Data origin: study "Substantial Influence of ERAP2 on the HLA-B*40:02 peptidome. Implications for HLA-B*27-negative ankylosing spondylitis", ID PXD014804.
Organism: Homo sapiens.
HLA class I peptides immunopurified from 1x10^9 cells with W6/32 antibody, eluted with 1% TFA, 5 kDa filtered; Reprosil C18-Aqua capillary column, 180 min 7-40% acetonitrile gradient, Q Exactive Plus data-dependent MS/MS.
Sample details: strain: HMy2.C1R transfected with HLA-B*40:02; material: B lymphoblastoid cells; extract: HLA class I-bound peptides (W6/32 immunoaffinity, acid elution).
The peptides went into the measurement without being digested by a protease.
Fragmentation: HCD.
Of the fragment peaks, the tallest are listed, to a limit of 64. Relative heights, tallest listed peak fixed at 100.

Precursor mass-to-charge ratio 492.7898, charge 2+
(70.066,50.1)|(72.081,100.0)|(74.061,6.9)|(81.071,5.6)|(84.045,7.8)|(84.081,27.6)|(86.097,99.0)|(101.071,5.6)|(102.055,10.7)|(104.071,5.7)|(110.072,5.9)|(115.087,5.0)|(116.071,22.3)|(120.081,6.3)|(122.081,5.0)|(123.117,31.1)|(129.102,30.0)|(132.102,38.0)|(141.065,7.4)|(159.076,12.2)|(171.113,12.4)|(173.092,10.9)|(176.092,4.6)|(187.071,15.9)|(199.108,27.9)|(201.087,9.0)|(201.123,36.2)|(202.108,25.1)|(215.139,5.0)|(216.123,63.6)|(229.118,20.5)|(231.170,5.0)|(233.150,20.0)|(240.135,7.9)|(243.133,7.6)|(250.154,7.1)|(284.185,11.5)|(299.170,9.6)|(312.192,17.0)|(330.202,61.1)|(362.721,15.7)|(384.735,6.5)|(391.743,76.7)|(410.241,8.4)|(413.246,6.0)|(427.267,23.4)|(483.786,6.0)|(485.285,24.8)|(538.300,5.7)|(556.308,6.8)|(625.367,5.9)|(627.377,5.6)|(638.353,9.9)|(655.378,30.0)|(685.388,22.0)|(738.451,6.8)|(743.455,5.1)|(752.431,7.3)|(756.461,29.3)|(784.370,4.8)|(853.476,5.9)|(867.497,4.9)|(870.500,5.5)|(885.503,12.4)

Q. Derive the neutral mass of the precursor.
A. Taking the proton mass 1.00728 off the m/z and then multiplying by 2 gives 983.565 Da.

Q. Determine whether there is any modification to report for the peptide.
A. The answer is no.

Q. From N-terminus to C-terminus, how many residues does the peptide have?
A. It has 9 residues.

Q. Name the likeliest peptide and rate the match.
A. VEKQGLPTL (firm, 99%)

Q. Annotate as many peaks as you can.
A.
- 70.066: P immonium
- 72.081: V immonium
- 74.061: T immonium
- 84.045: E-H2O immonium
- 84.081: K-NH3 immonium
- 86.097: L/I immonium
- 101.071: Q immonium
- 102.055: E immonium
- 132.102: y1
- 171.113: internal GL
- 199.108: internal PT
- 201.123: a2
- 215.139: y2-H2O
- 229.118: b2
- 233.150: y2
- 299.170: internal QGL
- 312.192: y3-H2O
- 330.202: y3
- 427.267: internal KQGL
- 483.786: p-H2O++
- 638.353: b6-NH3
- 655.378: b6
- 738.451: y7-H2O
- 752.431: b7
- 756.461: y7
- 853.476: b8
- 867.497: y8-H2O
- 885.503: y8